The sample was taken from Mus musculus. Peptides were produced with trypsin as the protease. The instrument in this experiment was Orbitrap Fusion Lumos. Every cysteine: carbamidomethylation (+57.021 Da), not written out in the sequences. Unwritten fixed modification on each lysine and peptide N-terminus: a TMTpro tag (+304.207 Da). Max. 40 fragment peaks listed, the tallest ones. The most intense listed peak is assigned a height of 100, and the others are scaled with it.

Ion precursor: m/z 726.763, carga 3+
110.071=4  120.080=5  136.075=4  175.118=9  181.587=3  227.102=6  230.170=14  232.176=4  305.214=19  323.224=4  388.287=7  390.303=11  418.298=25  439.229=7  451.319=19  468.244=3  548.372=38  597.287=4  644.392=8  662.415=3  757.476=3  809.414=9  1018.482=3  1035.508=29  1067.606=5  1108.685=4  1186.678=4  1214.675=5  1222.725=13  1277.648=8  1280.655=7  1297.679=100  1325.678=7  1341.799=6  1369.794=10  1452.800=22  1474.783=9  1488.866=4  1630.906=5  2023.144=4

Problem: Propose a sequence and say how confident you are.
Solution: LKEENFFNPK
Estimated confidence: 0.99

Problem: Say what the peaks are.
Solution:
imm(F)	120.080
tag ion	305.214
a1+	390.303
b1+	418.298
y1+	451.319
y2+	548.372
y3+	662.415
b4+	1108.685
b5+	1222.725
a6+	1341.799
b6+	1369.794
b8+	1630.906
Probably co-isolated: LPELQEYTR/2 at m/z 726.90, with y1+ 175.118, y3+ 439.229, b3+ 644.392, b4+ 757.476, y6+ 809.414, y8+ 1035.508